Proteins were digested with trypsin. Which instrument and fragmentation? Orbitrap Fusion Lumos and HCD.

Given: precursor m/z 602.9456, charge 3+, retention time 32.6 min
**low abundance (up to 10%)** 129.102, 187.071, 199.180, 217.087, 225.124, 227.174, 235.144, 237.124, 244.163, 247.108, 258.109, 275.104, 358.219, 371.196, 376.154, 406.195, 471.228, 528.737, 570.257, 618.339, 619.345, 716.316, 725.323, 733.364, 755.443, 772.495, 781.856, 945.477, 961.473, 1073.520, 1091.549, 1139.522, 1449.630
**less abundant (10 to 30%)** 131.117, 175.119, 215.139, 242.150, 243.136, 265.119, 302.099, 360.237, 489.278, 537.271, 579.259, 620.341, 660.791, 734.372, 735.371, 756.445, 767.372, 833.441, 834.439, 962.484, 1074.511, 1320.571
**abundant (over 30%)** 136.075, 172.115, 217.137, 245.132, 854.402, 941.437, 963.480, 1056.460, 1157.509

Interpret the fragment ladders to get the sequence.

Neutral precursor mass: 1805.815 Da, from m/z 602.9456 at charge 3+.

Start at 19.018 (water plus a proton) and follow the y series from the C-terminus:
y1 175.119: +156.101 = R
y2 360.237: +185.118 = K(+57.02)
y3 489.278: +129.041 = E
y5 767.372: +278.094 = maybe D + Y, or F + M, or M + M(+15.99); order not shown
y6 854.402: +87.030 = S
y7 941.437: +87.035 = S
y8 1056.460: +115.023 = D
y9 1157.509: +101.049 = T
y10 1320.571: +163.062 = Y
y11 1449.630: +129.059 = E
Last y ion to MH+: 357.19 = an unassigned stretch

We read the b series from the N-terminus, starting from a proton (1.007):
b2 245.132: +244.125 = maybe F + P, or L/I + M; order not shown
b3 358.219: +113.087 = L/I

That gives (244.125 Da)LEYTDSS(278.094 Da)EK[+57.0215]R; these steps do not settle the rest. L stands for leucine or isoleucine, which have the same mass.

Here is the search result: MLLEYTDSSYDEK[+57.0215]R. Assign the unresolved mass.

- ML: calculated 244.125, observed 244.125
- YD: calculated 278.090, observed 278.094
Calculated mass 1805.814 Da; observed 1805.815 Da.

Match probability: 90%
Ions assigned: 136.08 [Imm-Y], 175.12 [y1], 199.18 [int. LL-CO], 215.14 [int. LE-CO], 217.14 [a2], 225.12 [int. LE-H2O], 227.17 [int. LL], 237.12 [int. YT-CO], 243.14 [int. LE], 245.13 [b2], 247.11 [int. YT-H2O], 265.12 [int. YT], 358.22 [b3], 360.24 [y2], 406.20 [int. LEY], 471.23 [y7²⁺], 489.28 [y3], 528.74 [y8²⁺], 570.26 [y9-H2O²⁺], 579.26 [y9²⁺], 660.79 [y10²⁺], 716.32 [y11-H2O²⁺], 725.32 [y11²⁺], 733.36 [b6-H2O], 767.37 [y5], 781.86 [y12²⁺], 854.40 [y6], 941.44 [y7], 1056.46 [y8], 1157.51 [y9], 1320.57 [y10], 1449.63 [y11]